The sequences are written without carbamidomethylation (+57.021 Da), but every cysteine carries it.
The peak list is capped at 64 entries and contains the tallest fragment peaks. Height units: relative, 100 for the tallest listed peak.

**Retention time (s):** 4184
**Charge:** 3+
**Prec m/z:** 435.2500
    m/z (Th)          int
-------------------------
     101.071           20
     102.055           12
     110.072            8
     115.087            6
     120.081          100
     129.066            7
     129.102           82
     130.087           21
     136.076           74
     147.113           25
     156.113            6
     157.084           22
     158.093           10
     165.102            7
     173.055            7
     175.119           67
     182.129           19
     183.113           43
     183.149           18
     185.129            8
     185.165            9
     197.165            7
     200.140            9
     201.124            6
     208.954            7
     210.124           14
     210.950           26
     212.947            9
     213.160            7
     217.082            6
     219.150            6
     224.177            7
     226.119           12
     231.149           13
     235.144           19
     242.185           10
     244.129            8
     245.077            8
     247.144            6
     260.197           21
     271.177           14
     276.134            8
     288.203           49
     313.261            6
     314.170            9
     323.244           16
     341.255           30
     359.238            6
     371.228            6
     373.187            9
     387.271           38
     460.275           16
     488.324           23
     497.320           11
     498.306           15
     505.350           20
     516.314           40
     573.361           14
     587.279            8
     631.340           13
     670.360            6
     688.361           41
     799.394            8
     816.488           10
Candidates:
1) KLVFQGDEVLR	99%
Molecular formula: C59H98N16O17
Calculated monoisotopic mass: 1302.7296 Da
Bonds covered: 9 of 10
Protein: GEM-interacting protein (GMIP, Q9P107)
Peaks accounted for:
ion	m/z
y1 +R	175.119
y2 +L	288.203
y3 +V	387.271
y4 +E	516.314
y5 +D	631.340
y6 +G	688.361
b2 +KL	242.185
b3 +V	341.255
b4 +F	488.324
y1-NH3	158.093
y2-NH3	271.177
y4-H2O	498.306
y7-NH3	799.394
b2-H2O	224.177
b3-H2O	323.244
a3	313.261
GD internal	173.055
LV-CO internal	185.165
LV internal	213.160
DE-CO internal	217.082
VF-CO internal	219.150
DE internal	245.077
VF internal	247.144
FQ internal	276.134
imm. Q	101.071
imm. E	102.055
imm. F	120.081

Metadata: The sample under study is from Homo sapiens. Proteins were subjected to digestion with trypsin. Note that fragmentation was by HCD.